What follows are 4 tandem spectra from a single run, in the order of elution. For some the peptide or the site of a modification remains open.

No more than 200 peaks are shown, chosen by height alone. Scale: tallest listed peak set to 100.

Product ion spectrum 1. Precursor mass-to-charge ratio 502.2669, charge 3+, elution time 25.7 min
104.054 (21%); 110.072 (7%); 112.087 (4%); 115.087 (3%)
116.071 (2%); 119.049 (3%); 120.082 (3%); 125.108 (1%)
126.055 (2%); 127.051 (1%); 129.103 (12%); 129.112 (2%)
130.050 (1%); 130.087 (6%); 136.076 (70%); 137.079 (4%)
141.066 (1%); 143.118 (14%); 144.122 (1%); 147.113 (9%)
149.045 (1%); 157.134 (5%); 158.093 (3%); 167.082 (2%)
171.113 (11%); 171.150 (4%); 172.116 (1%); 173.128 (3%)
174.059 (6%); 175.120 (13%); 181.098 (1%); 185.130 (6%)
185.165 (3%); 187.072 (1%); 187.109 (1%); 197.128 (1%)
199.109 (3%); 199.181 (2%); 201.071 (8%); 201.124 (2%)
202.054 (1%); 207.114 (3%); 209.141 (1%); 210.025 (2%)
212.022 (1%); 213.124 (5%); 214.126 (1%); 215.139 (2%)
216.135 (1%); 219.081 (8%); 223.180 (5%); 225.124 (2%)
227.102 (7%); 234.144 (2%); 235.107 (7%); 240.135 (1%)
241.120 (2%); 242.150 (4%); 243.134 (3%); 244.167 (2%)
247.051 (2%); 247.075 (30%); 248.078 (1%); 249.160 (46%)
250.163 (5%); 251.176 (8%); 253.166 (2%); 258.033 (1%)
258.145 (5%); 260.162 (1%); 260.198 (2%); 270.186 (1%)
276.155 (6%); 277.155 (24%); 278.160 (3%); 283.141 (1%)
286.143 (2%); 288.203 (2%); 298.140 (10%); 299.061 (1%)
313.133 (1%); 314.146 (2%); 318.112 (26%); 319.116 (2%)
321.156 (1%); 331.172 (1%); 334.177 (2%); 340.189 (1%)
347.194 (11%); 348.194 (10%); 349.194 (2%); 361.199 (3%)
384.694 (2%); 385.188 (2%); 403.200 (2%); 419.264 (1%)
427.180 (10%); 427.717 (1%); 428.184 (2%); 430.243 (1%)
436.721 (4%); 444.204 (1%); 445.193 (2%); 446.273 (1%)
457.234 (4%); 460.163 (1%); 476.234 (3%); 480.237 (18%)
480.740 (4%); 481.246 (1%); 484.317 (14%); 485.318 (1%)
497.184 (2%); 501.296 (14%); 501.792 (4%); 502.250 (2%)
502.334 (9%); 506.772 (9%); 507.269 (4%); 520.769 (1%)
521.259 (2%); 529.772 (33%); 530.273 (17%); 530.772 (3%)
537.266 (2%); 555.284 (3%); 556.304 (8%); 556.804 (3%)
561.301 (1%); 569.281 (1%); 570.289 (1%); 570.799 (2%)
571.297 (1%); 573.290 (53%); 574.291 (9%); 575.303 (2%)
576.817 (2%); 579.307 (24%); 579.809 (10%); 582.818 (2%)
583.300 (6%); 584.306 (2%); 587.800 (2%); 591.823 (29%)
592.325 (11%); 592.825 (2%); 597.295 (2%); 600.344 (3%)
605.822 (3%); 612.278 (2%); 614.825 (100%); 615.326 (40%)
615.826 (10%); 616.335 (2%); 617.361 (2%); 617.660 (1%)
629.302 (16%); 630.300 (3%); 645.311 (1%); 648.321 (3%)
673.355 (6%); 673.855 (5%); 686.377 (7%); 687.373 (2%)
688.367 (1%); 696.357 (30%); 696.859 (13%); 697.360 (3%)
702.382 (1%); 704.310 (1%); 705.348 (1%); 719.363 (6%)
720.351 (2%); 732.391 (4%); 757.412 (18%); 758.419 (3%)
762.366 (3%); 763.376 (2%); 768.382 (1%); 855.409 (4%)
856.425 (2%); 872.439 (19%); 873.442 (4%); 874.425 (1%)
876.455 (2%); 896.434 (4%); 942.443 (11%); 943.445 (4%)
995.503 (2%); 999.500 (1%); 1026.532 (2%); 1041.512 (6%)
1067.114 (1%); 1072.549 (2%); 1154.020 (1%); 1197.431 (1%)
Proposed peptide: LYAVVSSRPGQS(fo)GR, probability 80%
Measured neutral mass: 1503.779 Da
Peak labels: {"112.087": "imm R-NH3", "129.112": "imm R", "136.076": "imm Y", "137.079": "imm Y isotope", "143.118": "internal AV-CO", "144.122": "internal AV-CO isotope", "158.093": "y1-NH3", "171.113": "internal AV", "172.116": "internal AV isotope", "175.120": "y1", "187.109": "internal VS", "207.114": "internal YA-CO", "235.107": "internal YA", "249.160": "a2", "250.163": "a2 isotope", "277.155": "b2", "278.160": "b2 isotope", "283.141": "internal PGQ", "331.172": "internal SSR", "334.177": "internal YAV", "384.694": "y7-NH3++", "427.717": "y8-H2O++", "430.243": "b8-NH3++", "436.721": "y8++", "480.237": "y9++", "480.740": "y9++ isotope", "481.246": "y9++ 2nd isotope", "520.769": "y10-H2O++", "521.259": "y10-NH3++", "529.772": "y10++", "530.273": "y10++ isotope", "530.772": "y10++ 2nd isotope", "570.799": "y11-NH3++", "571.297": "y11-NH3++ isotope", "579.307": "y11++", "579.809": "y11++ isotope", "605.822": "y12-H2O++", "612.278": "y6-NH3", "614.825": "y12++", "615.326": "y12++ isotope", "615.826": "y12++ 2nd isotope", "629.302": "y6", "630.300": "y6 isotope", "696.357": "y13++", "696.859": "y13++ isotope", "697.360": "y13++ 2nd isotope", "702.382": "b7-H2O", "768.382": "y7-NH3", "855.409": "y8-NH3", "872.439": "y8", "873.442": "y8 isotope", "942.443": "y9-NH3", "943.445": "y9-NH3 isotope", "1041.512": "y10-NH3"}

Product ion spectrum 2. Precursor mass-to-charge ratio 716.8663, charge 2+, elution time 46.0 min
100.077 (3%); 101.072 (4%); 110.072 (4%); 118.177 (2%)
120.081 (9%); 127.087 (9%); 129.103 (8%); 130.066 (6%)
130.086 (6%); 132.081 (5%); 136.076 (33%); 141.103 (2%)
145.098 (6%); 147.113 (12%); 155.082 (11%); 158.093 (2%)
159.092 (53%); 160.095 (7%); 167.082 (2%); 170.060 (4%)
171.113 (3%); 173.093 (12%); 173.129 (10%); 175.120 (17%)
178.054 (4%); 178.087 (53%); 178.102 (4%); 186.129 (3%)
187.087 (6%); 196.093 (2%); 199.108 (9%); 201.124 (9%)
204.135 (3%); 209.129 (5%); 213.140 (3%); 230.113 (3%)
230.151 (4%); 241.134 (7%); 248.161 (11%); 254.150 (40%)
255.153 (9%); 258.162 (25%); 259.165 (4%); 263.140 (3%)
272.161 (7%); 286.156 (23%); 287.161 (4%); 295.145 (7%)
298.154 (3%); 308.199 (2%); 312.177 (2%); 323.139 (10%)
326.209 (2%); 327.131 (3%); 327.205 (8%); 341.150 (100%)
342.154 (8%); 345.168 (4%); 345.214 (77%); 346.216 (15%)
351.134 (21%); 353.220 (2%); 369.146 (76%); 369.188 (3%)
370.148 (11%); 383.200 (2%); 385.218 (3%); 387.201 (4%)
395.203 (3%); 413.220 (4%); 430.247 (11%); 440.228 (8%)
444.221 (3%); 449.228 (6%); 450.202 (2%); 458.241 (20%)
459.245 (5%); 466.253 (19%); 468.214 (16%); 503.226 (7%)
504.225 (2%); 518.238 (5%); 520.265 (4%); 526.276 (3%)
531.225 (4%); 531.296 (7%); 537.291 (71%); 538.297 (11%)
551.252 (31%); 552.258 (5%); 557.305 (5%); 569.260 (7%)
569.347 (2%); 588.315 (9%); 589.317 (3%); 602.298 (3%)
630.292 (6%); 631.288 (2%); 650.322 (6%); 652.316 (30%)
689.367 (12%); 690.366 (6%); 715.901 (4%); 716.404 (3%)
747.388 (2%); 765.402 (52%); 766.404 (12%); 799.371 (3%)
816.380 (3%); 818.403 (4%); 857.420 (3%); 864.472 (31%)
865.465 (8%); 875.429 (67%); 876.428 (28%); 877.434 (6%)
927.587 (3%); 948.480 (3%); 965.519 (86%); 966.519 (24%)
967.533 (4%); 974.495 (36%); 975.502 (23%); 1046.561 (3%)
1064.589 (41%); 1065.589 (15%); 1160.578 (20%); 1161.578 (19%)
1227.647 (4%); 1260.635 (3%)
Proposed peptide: (ac)-YYVTVIDAPGHR, probability 85%
Modified residues: acetylation on the N-terminus; Formula: C66H97N17O19; Matched intensity: 51%; Measured neutral mass: 1431.718 Da
Peak labels: {"110.072": "imm H", "127.087": "internal PG-CO", "136.076": "imm Y", "155.082": "internal PG", "158.093": "y1-NH3", "173.129": "internal VT-CO", "175.120": "y1", "178.087": "a1", "201.124": "internal VT", "263.140": "internal YV", "312.177": "y2", "341.150": "a2", "342.154": "a2 isotope", "351.134": "b2-H2O", "369.146": "b2", "370.148": "b2 isotope", "383.200": "y7++", "449.228": "y4-NH3", "450.202": "b3-H2O", "466.253": "y4", "468.214": "b3", "520.265": "y5-NH3", "537.291": "y5", "538.297": "y5 isotope", "551.252": "b4-H2O", "552.258": "b4-H2O isotope", "569.260": "b4", "650.322": "b5-H2O", "652.316": "y6", "747.388": "y7-H2O", "765.402": "y7", "766.404": "y7 isotope", "864.472": "y8", "948.480": "y9-NH3", "965.519": "y9", "966.519": "y9 isotope", "1064.589": "y10", "1065.589": "y10 isotope", "1227.647": "y11"}

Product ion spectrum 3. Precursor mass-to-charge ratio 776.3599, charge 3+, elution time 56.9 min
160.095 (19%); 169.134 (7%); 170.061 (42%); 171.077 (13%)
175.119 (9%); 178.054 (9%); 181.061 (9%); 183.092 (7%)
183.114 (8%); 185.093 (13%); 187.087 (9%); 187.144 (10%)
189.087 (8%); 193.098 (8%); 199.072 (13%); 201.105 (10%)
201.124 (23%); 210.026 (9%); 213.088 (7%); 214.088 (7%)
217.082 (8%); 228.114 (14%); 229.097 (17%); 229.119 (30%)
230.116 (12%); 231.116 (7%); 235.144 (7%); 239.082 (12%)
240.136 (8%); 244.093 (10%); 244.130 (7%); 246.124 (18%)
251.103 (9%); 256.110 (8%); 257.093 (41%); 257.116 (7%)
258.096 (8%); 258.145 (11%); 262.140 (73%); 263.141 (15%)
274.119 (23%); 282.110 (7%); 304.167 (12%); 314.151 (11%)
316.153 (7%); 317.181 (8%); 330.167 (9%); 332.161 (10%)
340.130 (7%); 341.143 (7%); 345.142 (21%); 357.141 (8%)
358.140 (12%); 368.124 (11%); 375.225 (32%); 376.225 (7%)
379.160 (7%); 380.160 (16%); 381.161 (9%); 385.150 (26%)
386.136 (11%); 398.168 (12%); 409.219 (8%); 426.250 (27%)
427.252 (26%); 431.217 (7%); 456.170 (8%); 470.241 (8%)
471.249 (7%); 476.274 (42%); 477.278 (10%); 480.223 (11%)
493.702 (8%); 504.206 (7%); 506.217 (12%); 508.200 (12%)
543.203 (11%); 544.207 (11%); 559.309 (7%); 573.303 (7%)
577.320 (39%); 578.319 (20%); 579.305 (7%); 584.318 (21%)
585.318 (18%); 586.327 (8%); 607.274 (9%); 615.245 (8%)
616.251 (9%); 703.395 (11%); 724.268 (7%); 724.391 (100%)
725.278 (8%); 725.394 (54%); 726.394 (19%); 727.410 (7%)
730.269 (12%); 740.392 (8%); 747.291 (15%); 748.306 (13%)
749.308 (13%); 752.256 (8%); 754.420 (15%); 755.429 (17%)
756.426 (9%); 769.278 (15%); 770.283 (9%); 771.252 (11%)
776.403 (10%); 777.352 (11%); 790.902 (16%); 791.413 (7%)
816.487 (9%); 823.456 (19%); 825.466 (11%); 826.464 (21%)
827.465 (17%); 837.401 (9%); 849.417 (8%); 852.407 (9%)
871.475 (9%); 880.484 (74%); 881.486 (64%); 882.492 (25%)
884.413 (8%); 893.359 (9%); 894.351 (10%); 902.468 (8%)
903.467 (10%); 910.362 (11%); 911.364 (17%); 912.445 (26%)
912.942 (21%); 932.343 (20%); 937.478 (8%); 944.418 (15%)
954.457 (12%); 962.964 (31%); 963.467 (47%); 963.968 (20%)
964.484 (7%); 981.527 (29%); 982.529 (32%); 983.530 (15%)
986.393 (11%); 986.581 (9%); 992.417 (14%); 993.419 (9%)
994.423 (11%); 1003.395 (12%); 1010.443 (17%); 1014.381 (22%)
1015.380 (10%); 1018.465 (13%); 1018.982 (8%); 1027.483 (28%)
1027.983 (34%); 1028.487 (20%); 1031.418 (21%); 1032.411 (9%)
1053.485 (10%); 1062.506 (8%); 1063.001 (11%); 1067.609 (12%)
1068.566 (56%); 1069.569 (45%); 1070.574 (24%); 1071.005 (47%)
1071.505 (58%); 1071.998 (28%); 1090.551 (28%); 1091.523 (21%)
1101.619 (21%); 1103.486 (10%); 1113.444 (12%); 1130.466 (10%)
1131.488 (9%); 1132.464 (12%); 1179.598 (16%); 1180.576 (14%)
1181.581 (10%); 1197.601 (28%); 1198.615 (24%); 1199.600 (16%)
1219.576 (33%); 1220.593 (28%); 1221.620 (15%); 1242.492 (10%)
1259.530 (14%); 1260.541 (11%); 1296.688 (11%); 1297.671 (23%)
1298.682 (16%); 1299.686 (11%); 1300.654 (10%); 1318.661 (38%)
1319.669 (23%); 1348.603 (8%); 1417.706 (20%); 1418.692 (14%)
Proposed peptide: unassigned
Measured neutral mass: 2326.058 Da

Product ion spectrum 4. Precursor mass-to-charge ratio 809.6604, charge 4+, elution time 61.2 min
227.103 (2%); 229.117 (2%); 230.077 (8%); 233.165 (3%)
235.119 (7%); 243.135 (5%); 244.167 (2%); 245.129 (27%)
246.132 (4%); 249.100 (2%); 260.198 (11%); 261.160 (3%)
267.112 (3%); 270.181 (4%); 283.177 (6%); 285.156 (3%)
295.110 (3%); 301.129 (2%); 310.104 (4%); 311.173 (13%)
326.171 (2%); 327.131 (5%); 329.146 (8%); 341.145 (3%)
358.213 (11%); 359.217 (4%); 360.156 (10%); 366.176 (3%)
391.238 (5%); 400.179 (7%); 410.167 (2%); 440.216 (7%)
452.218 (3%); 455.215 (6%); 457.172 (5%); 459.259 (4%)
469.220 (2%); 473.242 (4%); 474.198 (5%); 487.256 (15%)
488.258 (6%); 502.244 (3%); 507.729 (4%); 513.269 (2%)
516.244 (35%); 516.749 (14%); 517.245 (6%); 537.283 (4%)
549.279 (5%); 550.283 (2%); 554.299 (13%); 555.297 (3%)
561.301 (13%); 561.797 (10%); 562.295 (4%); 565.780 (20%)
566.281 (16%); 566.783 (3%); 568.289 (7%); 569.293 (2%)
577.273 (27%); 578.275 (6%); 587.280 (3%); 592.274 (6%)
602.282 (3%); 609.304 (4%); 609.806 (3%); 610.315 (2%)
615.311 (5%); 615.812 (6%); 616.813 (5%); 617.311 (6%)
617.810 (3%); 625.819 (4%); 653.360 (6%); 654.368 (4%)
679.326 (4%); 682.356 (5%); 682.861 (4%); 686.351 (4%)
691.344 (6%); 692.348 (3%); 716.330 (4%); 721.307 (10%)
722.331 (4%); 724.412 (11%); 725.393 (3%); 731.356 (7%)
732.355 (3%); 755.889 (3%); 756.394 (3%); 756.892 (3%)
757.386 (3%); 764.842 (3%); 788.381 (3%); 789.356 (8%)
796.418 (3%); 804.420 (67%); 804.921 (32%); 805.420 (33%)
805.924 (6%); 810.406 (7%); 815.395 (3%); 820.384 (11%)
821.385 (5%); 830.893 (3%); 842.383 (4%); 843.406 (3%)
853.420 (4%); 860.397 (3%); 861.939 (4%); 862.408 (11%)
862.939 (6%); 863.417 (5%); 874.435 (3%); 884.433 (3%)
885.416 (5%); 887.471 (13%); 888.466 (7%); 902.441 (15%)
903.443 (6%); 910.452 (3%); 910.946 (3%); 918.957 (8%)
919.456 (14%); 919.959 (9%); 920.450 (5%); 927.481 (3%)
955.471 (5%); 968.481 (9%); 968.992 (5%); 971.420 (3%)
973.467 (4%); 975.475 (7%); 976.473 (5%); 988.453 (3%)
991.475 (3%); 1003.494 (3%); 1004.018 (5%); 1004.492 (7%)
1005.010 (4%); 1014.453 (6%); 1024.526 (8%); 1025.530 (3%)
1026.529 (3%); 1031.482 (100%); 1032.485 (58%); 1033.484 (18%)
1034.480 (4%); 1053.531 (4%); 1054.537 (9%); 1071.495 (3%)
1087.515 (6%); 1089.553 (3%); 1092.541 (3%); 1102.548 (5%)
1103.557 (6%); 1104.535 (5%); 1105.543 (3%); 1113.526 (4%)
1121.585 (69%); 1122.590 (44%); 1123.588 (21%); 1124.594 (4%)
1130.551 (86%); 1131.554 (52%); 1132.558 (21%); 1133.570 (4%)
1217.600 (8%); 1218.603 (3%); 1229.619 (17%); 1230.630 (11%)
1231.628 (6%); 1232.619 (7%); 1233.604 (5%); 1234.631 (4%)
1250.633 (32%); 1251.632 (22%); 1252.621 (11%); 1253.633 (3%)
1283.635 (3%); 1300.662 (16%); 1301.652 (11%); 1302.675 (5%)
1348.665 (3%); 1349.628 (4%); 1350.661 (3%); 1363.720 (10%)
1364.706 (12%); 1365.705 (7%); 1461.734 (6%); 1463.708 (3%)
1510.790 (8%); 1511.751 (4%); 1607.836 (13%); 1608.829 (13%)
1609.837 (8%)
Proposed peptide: (+26)-NAVEHPDIEVVAVNDPFIEPHYAVYMLK, probability 80%
Measured neutral mass: 3234.612 Da
Peak labels: {"227.103": "internal EP", "229.117": "internal VE", "230.077": "internal ND", "233.165": "internal FI-CO", "235.119": "internal HP", "243.135": "internal IE", "245.129": "internal PF", "246.132": "internal PF isotope", "249.100": "internal EH-H2O", "260.198": "y2", "261.160": "internal FI", "267.112": "internal EH", "270.181": "internal VVA", "283.177": "a3", "285.156": "internal AVN", "295.110": "internal YM", "301.129": "internal HY", "311.173": "b3", "326.171": "internal PDI", "327.131": "internal NDP", "329.146": "internal VND", "358.213": "internal PFI", "359.217": "internal PFI isotope", "360.156": "internal DPF", "366.176": "internal VEH", "391.238": "y3", "440.216": "b4", "455.215": "internal PDIE", "469.220": "internal PHYA", "473.242": "internal DPFI", "474.198": "internal NDPF", "487.256": "internal PFIE", "488.258": "internal PFIE isotope", "507.729": "b9-NH3++", "516.244": "b9++", "516.749": "b9++ isotope", "537.283": "y4-NH3", "549.279": "a5", "550.283": "a5 isotope", "554.299": "y4", "555.297": "y4 isotope", "561.301": "y9++", "561.797": "y9++ isotope", "562.295": "y9++ 2nd isotope", "565.780": "b10++", "566.281": "b10++ isotope", "566.783": "b10++ 2nd isotope", "568.289": "internal PHYAV", "569.293": "internal PHYAV isotope", "577.273": "b5", "578.275": "b5 isotope", "615.311": "b11++", "615.812": "b11++ isotope", "617.311": "y10-NH3++", "617.810": "y10-NH3++ isotope", "625.819": "y10++", "682.356": "y11++", "682.861": "y11++ isotope", "724.412": "y6", "731.356": "internal PHYAVY", "732.355": "internal PHYAVY isotope", "755.889": "y12++", "756.394": "y12++ isotope", "756.892": "y26++++", "757.386": "b14++", "789.356": "b7", "804.420": "y13++", "804.921": "y13++ isotope", "805.420": "y13++ 2nd isotope", "805.924": "y13++ 3rd isotope", "853.420": "y14-NH3++", "861.939": "y14++", "884.433": "b8-H2O", "885.416": "b8-NH3", "887.471": "y7", "888.466": "y7 isotope", "902.441": "b8", "903.443": "b8 isotope", "910.452": "y15-NH3++", "910.946": "y15-NH3++ isotope", "918.957": "y15++", "919.456": "y15++ isotope", "919.959": "y15++ 2nd isotope", "968.481": "y16++", "1003.494": "a9", "1004.018": "y17++", "1014.453": "b9-NH3", "1024.526": "y8", "1025.530": "y8 isotope", "1026.529": "y8 2nd isotope", "1031.482": "b9", "1032.485": "b9 isotope", "1033.484": "b9 2nd isotope", "1034.480": "b9 3rd isotope", "1053.531": "y18++", "1113.526": "b10-NH3", "1121.585": "y9", "1122.590": "y9 isotope", "1123.588": "y9 2nd isotope", "1124.594": "y9 3rd isotope", "1130.551": "b10", "1131.554": "b10 isotope", "1132.558": "b10 2nd isotope", "1133.570": "b10 3rd isotope", "1229.619": "b11", "1230.630": "b11 isotope", "1231.628": "b11 2nd isotope", "1232.619": "y10-H2O", "1233.604": "y10-NH3", "1250.633": "y10", "1251.632": "y10 isotope", "1283.635": "b12-NH3", "1300.662": "b12", "1363.720": "y11", "1510.790": "y12", "1607.836": "y13", "1608.829": "y13 isotope", "1609.837": "y13 2nd isotope"}

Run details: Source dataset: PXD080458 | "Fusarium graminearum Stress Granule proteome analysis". Origin (species): Fusarium graminearum. Stress granule-enriched fraction separated by SDS-PAGE; bands excised and trypsin digested; EASY-nLC-1000 with PepMap C18, 90 min gradient; Q Exactive, positive mode, data-dependent top-10 HCD. Recorded for this sample: extract: stress granule-enriched fraction. Peptides were generated by digestion with trypsin. Instrument = Q Exactive.